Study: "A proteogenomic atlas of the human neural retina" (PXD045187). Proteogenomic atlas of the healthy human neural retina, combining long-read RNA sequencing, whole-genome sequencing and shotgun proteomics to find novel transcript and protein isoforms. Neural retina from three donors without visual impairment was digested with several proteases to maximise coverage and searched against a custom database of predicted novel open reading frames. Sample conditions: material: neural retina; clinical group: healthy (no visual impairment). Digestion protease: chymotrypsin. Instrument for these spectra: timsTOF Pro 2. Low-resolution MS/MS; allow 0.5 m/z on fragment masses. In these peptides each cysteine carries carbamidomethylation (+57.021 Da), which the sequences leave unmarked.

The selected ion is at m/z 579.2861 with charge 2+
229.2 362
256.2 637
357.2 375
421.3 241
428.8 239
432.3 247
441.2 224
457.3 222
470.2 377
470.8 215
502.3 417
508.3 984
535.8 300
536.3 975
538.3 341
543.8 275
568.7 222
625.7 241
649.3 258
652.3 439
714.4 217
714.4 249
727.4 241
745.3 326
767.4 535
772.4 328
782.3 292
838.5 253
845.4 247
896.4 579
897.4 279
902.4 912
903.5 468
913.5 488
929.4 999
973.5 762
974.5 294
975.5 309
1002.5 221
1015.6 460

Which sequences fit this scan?
  SPAGEMKPMPL [99%]

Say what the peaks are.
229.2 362 y2
256.2 637 b3
357.2 375 n/a
421.3 241 n/a
428.8 239 n/a
432.3 247 n/a
441.2 224 n/a
457.3 222 y4
470.2 377 n/a
470.8 215 n/a
502.3 417 n/a
508.3 984 n/a
535.8 300 y10^2+
536.3 975 n/a
538.3 341 n/a
543.8 275 n/a
568.7 222 n/a
625.7 241 n/a
649.3 258 n/a
652.3 439 n/a
714.4 217 n/a
714.4 249 n/a
727.4 241 n/a
745.3 326 n/a
767.4 535 n/a
772.4 328 n/a
782.3 292 n/a
838.5 253 n/a
845.4 247 y7
896.4 579 n/a
897.4 279 n/a
902.4 912 y8
903.5 468 y8 13C
913.5 488 n/a
929.4 999 b9
973.5 762 y9
974.5 294 y9 13C
975.5 309 n/a
1002.5 221 n/a
1015.6 460 n/a

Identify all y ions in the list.
y2, y4, y7, y8, y9 and y10.

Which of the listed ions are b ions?
b3 and b9.

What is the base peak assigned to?
Ion b9 is the peak at m/z 929.4: the first 9 residues (SPAGEMKPM), charge 1+.